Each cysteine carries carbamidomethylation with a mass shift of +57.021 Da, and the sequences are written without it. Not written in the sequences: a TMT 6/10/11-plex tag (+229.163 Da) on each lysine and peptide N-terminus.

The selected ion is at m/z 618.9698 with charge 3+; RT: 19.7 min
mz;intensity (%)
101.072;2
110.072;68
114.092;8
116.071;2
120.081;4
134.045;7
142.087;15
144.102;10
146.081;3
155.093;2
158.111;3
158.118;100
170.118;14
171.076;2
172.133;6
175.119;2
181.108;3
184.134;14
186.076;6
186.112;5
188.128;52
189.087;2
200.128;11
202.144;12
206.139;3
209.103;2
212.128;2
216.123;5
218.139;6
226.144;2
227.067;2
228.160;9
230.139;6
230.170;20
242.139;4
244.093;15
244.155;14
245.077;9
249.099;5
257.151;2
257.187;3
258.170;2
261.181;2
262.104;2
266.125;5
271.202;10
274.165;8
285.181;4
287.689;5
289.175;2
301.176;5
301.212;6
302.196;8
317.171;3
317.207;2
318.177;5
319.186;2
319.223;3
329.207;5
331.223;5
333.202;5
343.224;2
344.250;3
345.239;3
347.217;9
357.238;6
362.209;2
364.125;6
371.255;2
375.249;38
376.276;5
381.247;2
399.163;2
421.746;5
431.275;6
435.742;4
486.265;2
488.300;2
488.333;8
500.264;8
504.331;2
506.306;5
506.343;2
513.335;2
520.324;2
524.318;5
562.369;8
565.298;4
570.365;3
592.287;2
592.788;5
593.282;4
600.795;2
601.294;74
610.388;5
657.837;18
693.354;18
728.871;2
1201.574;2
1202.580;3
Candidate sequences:
- RHEAFESDLAAHQD (0.99)
Modified residues: only the fixed ones; Monoisotopic mass: 1853.8859 Da; Precursor error: +0.9 ppm; Intensity explained: 33%; Bond coverage: 9 of 13; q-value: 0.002; Measured neutral mass: 1853.888 Da
Annotated peaks: 134.05 -> y1 +D, 262.10 -> y2 +Q, 399.16 -> y3 +H, 362.21 -> b4^2, 435.74 -> b5^2 +F, 500.26 -> b6^2 +E, 1201.57 -> b8 +SD, 601.29 -> b8^2, 657.84 -> b9^2 +L, 693.35 -> b10^2 +A, 728.87 -> b11^2 +A, 244.09 -> y2-H2O, 245.08 -> y2-NH3, 506.31 -> b2-NH3, 318.18 -> b3-NH3^2, 592.29 -> b8-H2O^2, 101.07 -> immonium Q, 110.07 -> immonium H, 120.08 -> immonium F, 230.17 -> cleaved tag, 1202.58 -> b8 13C

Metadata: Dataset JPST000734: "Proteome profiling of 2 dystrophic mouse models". This sample is of Mus musculus origin. Sample details: strain: C57BL/6 background; material: tibialis anterior muscle; health: mixed: healthy and Duchenne muscular dystrophy models; time: 16 weeks of age; multiplexed genotypes: wild type, mdx, mdx52 (3 mice each); fraction: IEF fraction 67. Protein cleavage by trypsin. Setup: Q Exactive, HCD.